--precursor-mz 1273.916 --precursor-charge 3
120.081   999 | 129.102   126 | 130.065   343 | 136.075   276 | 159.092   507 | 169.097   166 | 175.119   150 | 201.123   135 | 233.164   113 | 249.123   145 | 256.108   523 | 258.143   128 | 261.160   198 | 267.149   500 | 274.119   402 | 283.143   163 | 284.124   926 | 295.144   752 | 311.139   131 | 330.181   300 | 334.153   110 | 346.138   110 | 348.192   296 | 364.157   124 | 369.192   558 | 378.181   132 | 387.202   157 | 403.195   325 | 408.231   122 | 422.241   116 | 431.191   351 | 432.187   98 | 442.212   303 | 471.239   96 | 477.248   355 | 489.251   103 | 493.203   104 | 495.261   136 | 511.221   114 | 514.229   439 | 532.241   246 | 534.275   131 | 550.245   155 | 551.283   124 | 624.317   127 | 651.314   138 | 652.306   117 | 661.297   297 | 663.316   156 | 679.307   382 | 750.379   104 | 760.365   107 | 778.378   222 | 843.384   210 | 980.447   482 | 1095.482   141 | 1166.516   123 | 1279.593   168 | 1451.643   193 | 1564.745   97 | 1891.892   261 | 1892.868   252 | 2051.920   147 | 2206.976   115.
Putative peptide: WSIFFFYPADFTFVC(cam)PTELGDLADHYEEFQK, good, 90%
PTMs: carbamidomethylation on C15; Chemical formula: C184H243N37O51S; Theoretical neutral mass: 3818.7279 Da; Bond coverage: 14 of 30; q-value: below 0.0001; Source protein: Alkyl hydroperoxide reductase C (ahpC, B4ETU3); Location: 33-63; Protein's organism: Proteus mirabilis
Peak annotations: F immonium at 120.081, y1-H2O at 129.102, Y immonium at 136.075, W immonium at 159.092, b2-H2O at 256.108, y2-NH3 at 258.143, b2 at 274.119, internal PAD at 284.124, internal SIF-H2O at 330.181, internal SIF at 348.192, b3-H2O at 369.192, b3 at 387.202, internal IFF at 408.231, y3 at 422.241, internal PADF at 431.191, internal FFF at 442.212, internal SIFF at 495.261, internal DFTF at 511.221, internal PADFT at 532.241, b4 at 534.275, y4 at 551.283, b5-H2O at 663.316, internal PADFTF at 679.307, y6 at 843.384, y7 at 980.447, y8 at 1095.482, y9 at 1166.516, y10 at 1279.593, y12 at 1451.643, y13 at 1564.745, y16 at 1891.892, y17 at 2051.920

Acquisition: The study's record names Candida albicans and Proteus mirabilis HI4320. Recorded for this sample: strain: HI4320; medium: KBM cell culture medium; treatment: none (unconditioned medium); time: 5 h. The proteins were cleaved with trypsin. The measurements were made on Q Exactive HF.